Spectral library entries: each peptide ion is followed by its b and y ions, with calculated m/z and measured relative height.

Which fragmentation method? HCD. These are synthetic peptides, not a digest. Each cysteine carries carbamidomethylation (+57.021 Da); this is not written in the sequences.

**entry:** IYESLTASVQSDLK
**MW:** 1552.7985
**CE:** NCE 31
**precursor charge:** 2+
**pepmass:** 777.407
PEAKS
[147.1128, 71] [y1]
[260.1969, 150] [y2]
[277.1547, 574] [b2]
[375.2238, 65] [y3]
[406.1973, 144] [b3]
[462.2558, 214] [y4]
[493.2293, 115] [b4]
[590.3144, 273] [y5]
[606.3134, 16] [b5]
[689.3828, 159] [y6]
[776.4149, 425] [y7]
[847.4520, 532] [y8]
[948.4996, 999] [y9]
[1061.5837, 231] [y10]
[1148.6157, 474] [y11]
[1277.6583, 429] [y12]
[1440.7217, 63] [y13]

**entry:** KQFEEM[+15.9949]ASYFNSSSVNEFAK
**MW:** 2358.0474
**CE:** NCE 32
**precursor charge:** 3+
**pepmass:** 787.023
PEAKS
[147.1128, 222] [y1]
[218.1499, 217] [y2]
[257.1608, 60] [b2]
[365.2183, 340] [y3]
[404.2292, 64] [b3]
[405.1786, 361] [b6^2+]
[440.6971, 61] [b7^2+]
[484.2131, 75] [b8^2+]
[494.2609, 175] [y4]
[533.2719, 208] [b4]
[608.3038, 538] [y5]
[662.3144, 237] [b5]
[707.3723, 274] [y6]
[794.4043, 770] [y7]
[809.3498, 261] [b6]
[880.3869, 317] [b7]
[881.4363, 879] [y8]
[967.4189, 582] [b8]
[968.4683, 999] [y9]
[1082.5112, 706] [y10]
[1130.4823, 609] [b9]
[1229.5797, 303] [y11]
[1277.5507, 183] [b10]
[1392.6431, 88] [y12]

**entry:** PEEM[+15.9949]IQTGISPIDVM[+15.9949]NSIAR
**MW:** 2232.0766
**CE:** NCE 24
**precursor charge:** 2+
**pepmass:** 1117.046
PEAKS
[175.1190, 262] [y1]
[227.1026, 88] [b2]
[246.1561, 62] [y2]
[356.1452, 100] [b3]
[359.2401, 60] [y3]
[503.1806, 287] [b4]
[616.2647, 363] [b5]
[707.3505, 123] [y6]
[744.3232, 353] [b6]
[806.4189, 240] [y7]
[845.3710, 226] [b7]
[902.3924, 168] [b8]
[921.4459, 136] [y8]
[1003.9979, 69] [y18^2+]
[1015.4765, 522] [b9]
[1102.5085, 385] [b10]
[1131.5826, 689] [y10]
[1218.6147, 999] [y11]
[1312.6454, 82] [b12]
[1331.6987, 130] [y12]
[1388.7202, 454] [y13]
[1427.6722, 106] [b13]
[1489.7679, 369] [y14]
[1617.8265, 280] [y15]
[1730.9105, 63] [y16]

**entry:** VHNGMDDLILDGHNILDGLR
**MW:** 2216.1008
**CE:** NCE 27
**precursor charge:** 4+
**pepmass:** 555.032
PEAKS
[175.1190, 33] [y1]
[237.1346, 28] [b2]
[327.6368, 12] [b6^2+]
[345.2245, 89] [y3]
[351.1775, 17] [b3]
[385.1503, 47] [b7^2+]
[408.2228, 17] [y11^3+]
[441.6924, 49] [b8^2+]
[460.2514, 108] [y4]
[469.2643, 46] [y8^2+]
[497.7751, 132] [y9^2+]
[539.2395, 37] [b5]
[554.7764, 62] [b10^2+]
[555.2885, 759] [y10^2+]
[573.3355, 89] [y5]
[611.8306, 999] [y11^2+]
[654.2664, 31] [b6]
[668.3726, 386] [y12^2+]
[686.4196, 37] [y6]
[724.9146, 36] [y13^2+]
[766.3516, 28] [b14^2+]
[769.2933, 289] [b7]
[800.4625, 80] [y7]
[822.8936, 32] [b15^2+]
[879.4356, 12] [b16^2+]
[882.3774, 422] [b8]
[995.4615, 69] [b9]
[1109.5698, 18] [y10]

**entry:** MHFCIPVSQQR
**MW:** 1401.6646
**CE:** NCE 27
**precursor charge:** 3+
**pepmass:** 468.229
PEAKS
[175.1190, 97] [y1]
[259.6377, 19] [y4^2+]
[269.1067, 126] [b2]
[288.6065, 20] [b4^2+]
[303.1775, 84] [y2]
[345.1485, 16] [b5^2+]
[357.6983, 380] [y6^2+]
[393.6749, 66] [b6^2+]
[416.1751, 112] [b3]
[431.2361, 67] [y3]
[518.2681, 999] [y4]
[576.2057, 516] [b4]
[617.3365, 294] [y5]
[689.2898, 526] [b5]
[714.3893, 713] [y6]

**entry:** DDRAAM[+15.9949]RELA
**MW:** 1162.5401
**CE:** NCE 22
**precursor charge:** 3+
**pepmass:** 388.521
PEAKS
[194.0848, 9] [b3^2+]
[203.1390, 36] [y2]
[229.6033, 17] [b4^2+]
[231.0612, 18] [b2]
[265.1219, 51] [b5^2+]
[318.1627, 9] [y5^2+]
[338.6396, 6] [b6^2+]
[353.6812, 6] [y6^2+]
[387.1623, 51] [b3]
[416.6902, 55] [b7^2+]
[458.1994, 90] [b4]
[467.2504, 89] [y8^2+]
[481.2114, 926] [b8^2+]
[488.2827, 89] [y4]
[524.7639, 129] [y9^2+]
[529.2365, 121] [b5]
[537.7535, 999] [b9^2+]
[635.3181, 129] [y5]
[706.3552, 17] [y6]

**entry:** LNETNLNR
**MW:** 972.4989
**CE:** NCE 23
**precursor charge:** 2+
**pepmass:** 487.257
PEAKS
[175.1190, 50] [y1]
[228.1343, 579] [b2]
[289.1619, 180] [y2]
[309.1719, 8] [y5^2+]
[357.1768, 201] [b3]
[373.6932, 28] [y6^2+]
[402.2459, 142] [y3]
[430.7147, 208] [y7^2+]
[458.2245, 47] [b4]
[516.2889, 358] [y4]
[572.2675, 20] [b5]
[617.3365, 556] [y5]
[685.3515, 21] [b6]
[746.3792, 999] [y6]
[799.3945, 12] [b7]
[860.4221, 368] [y7]

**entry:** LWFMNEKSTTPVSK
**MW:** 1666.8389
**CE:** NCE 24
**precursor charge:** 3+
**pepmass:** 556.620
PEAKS
[147.1128, 4] [y1]
[234.1448, 20] [y2]
[300.1707, 171] [b2]
[430.2660, 19] [y4]
[447.2391, 13] [b3]
[531.3137, 9] [y5]
[545.7906, 25] [y10^2+]
[611.3108, 76] [y11^2+]
[632.3614, 3] [y6]
[684.8450, 999] [y12^2+]
[719.3934, 28] [y7]
[777.8847, 245] [y13^2+]
[821.3651, 3] [b6]
[847.4883, 9] [y8]
[976.5309, 4] [y9]
[1090.5739, 4] [y10]

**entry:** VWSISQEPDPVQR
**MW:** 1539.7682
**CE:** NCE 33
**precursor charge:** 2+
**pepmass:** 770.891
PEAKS
[175.1190, 80] [y1]
[286.1550, 300] [b2]
[303.1775, 52] [y2]
[373.1870, 187] [b3]
[402.2459, 7] [y3]
[484.7434, 6] [y8^2+]
[486.2711, 9] [b4]
[499.2987, 999] [y4]
[528.2595, 19] [y9^2+]
[573.3031, 13] [b5]
[614.3256, 23] [y5]
[701.3617, 10] [b6]
[711.3784, 517] [y6]
[721.3572, 6] [y12^2+]
[830.4043, 16] [b7]
[840.4210, 131] [y7]
[968.4796, 104] [y8]
[1055.5116, 441] [y9]
[1168.5957, 91] [y10]
[1238.6052, 23] [b11]
[1255.6277, 304] [y11]

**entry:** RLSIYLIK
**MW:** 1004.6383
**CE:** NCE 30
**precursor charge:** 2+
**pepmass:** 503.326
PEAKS
[147.1128, 489] [y1]
[260.1969, 237] [y2]
[270.1924, 4] [b2]
[317.1896, 42] [b5^2+]
[357.2245, 5] [b3]
[373.2809, 34] [y3]
[373.7316, 30] [b6^2+]
[470.3085, 141] [b4]
[536.3442, 12] [y4]
[633.3719, 543] [b5]
[736.4603, 11] [y6]
[746.4559, 999] [b6]
[849.5444, 14] [y7]
[859.5400, 454] [b7]

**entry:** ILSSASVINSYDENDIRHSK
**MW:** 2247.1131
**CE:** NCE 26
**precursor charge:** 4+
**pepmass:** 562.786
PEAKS
[147.1128, 68] [y1]
[227.1754, 196] [b2]
[234.1448, 36] [y2]
[314.2074, 24] [b3]
[371.2037, 22] [y3]
[426.2021, 18] [y10^3+]
[472.2766, 29] [b5]
[493.2271, 52] [y12^3+]
[499.7543, 55] [y8^2+]
[530.9218, 73] [y13^3+]
[557.2678, 418] [y9^2+]
[563.9445, 226] [y14^3+]
[638.7994, 259] [y10^2+]
[640.3889, 217] [y5]
[658.3770, 169] [b7]
[672.3325, 37] [b18^3+]
[682.3155, 433] [y11^2+]
[701.3431, 42] [b19^3+]
[712.3503, 26] [y19^3+]
[739.3369, 999] [y12^2+]
[795.8790, 238] [y13^2+]
[845.4132, 31] [y14^2+]
[888.9292, 60] [y15^2+]
[924.4478, 34] [y16^2+]